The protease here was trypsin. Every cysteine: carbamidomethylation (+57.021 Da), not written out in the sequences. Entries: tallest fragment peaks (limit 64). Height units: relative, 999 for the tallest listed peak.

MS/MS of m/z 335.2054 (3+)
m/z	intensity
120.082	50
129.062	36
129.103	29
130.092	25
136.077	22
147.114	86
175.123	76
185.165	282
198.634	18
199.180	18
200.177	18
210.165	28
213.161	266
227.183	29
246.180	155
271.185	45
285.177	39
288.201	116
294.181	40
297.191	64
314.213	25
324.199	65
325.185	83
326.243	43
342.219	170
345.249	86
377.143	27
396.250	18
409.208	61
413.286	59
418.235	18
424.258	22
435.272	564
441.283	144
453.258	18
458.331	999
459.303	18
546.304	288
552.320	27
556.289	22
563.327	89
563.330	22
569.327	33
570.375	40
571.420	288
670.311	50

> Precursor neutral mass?
A neutral mass of 1002.594 Da follows from (m/z − 1.00728) × 3.

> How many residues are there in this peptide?
It has 8 residues.

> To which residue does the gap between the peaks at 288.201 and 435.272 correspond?
Gap: 147.071 | Match: phenylalanine (F) | Residue mass: 147.068

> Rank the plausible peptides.
KVNVQFLR
ID confidence: 0.98

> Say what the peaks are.
288.201	y2+
435.272	y3+
563.330	y4+
342.219	b3+
441.283	b4+
285.177	b5++
546.304	y4-NH3+
324.199	b3-H2O+
325.185	b3-NH3+
424.258	b4-NH3+
552.320	b5-NH3+
200.177	a2+
314.213	a3+
413.286	a4+
120.082	immonium F

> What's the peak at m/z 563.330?
The peak at m/z 563.330 is y4+: the last 4 residues (QFLR), charge 1+.